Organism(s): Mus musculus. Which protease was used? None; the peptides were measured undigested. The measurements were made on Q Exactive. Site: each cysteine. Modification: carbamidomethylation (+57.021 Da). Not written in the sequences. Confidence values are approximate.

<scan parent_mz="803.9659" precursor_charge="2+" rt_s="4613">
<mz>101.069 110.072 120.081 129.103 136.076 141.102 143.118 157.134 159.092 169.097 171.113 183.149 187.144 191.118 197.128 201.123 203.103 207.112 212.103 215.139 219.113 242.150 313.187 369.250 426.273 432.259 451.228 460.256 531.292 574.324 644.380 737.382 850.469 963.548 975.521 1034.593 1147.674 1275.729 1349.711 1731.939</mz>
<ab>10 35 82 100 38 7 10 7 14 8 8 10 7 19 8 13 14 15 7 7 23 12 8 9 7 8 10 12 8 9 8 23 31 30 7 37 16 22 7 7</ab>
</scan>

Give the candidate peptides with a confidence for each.
AFLGALALIYNEALK
Match confidence: near certain

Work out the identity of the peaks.
129.10 [y1-H2O] | 120.08 [imm(F)] | 136.08 [imm(Y)] | 1034.59 [y9] | 850.47 [y7] | 963.55 [y8] | 219.11 [b2] | 737.38 [y6] | 1275.73 [y12] | 191.12 [a2] | 1147.67 [b11] | 242.15 [int. LGA] | 460.26 [b5] | 143.12 [int. LG-CO] | 574.32 [y5] | 369.25 [int. ALAL] | 171.11 [int. LG] | 432.26 [a5] | 313.19 [int. GALA] | 644.38 [b7]

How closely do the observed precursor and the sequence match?
With a calculated m/z of 803.9638, the error comes to +2.6 ppm.